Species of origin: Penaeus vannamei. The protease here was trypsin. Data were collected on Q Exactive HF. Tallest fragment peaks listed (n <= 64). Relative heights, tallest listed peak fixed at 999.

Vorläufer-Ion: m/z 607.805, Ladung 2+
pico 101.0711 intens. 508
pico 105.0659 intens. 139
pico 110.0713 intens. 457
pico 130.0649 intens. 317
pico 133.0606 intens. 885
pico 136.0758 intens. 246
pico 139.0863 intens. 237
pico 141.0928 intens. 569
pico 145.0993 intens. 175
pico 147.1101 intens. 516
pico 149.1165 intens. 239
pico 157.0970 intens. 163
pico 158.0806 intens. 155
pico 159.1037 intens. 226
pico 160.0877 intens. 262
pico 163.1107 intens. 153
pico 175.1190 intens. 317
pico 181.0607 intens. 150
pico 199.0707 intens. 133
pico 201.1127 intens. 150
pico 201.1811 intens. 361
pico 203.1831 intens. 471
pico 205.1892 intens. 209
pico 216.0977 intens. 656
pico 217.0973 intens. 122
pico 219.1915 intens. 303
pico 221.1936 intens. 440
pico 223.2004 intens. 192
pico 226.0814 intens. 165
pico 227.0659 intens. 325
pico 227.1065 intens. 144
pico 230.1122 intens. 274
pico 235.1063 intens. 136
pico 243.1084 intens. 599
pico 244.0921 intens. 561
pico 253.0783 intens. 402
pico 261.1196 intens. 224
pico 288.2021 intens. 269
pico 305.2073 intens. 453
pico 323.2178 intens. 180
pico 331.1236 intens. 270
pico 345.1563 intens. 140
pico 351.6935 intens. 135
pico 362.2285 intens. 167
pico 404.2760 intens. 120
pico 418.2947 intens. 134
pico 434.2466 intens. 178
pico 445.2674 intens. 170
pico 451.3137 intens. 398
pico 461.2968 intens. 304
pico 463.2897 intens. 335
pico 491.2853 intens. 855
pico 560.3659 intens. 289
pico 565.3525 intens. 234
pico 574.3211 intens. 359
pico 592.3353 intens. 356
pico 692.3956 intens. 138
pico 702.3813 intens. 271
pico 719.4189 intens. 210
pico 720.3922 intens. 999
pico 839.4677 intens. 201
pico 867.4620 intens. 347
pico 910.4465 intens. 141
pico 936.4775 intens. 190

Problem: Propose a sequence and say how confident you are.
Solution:
1) [+304.2054]-WTQFSQN | 0.99

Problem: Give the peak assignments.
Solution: 720.3922 -> b3, 133.0606 -> y1, 491.2853 -> b1, 243.1084 -> y2-H2O, 244.0921 -> y2-NH3, 101.0711 -> Q immonium, 574.3211 -> b2-H2O, 592.3353 -> b2, 867.4620 -> b4, 463.2897 -> a1, 702.3813 -> b3-H2O, 331.1236 -> y3-NH3, 261.1196 -> y2, 839.4677 -> a4, 936.4775 -> b5-H2O, 692.3956 -> a3

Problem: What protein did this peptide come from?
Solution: glutamate carboxypeptidase II (C7M84_003149, A0A423TNU3), residues 729 to 735.

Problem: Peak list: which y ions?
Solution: y1 and y2.

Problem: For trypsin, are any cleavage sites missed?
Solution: Zero missed sites.

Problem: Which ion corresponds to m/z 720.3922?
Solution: m/z 720.3922, ion b3, the first 3 residues (WTQ), charge 1+.